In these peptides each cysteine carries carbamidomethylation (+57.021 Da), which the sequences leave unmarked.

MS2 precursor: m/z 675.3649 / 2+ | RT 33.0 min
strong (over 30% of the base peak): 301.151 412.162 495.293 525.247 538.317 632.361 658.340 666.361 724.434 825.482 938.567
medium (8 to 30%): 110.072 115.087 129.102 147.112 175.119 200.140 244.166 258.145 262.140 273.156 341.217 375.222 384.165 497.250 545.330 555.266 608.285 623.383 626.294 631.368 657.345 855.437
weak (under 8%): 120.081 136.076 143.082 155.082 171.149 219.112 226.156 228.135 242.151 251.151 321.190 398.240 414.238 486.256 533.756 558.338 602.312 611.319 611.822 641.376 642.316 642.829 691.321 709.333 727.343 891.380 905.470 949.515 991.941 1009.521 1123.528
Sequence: [-17.0265]-QYHLTTKPGPPK [99%]
Formula: C63H96N16O17
Monoisotopic mass: 1348.7139 Da
Intensity explained: 58%
Cleavages seen: 10 of 11
Organism: Homo sapiens
Observed mass: 1348.715 Da
Order taken from the database: Q1-Y2
Annotation: b3 412.162, y8 825.482, b4 525.247, y5 495.293, y9 938.567, prec-H2O++ 666.361, y7 724.434, y10++ 538.317, Imm-H 110.072, b5 626.294, y2 244.166, y1 147.112, y1-H2O 129.102, a4 497.250, y3 341.217, a3 384.165, y6 623.383, b7 855.437, b5-H2O 608.285, Imm-Y 136.076, b6-H2O 709.333, y4 398.240, b6 727.343, b11++ 602.312, y2-H2O 226.156, internal PG 155.082, internal HL 251.151

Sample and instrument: Species sampled: Homo sapiens. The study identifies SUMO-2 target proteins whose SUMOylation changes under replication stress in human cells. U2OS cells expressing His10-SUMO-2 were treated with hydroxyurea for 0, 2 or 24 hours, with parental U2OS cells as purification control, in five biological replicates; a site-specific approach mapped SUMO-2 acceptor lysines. Sample details: strain: U2OS; treatment: hydroxyurea; time: 24 h; extract: His10-SUMO-2 conjugate purification (denaturing). Cleavage enzyme: trypsin. Fragmentation: HCD.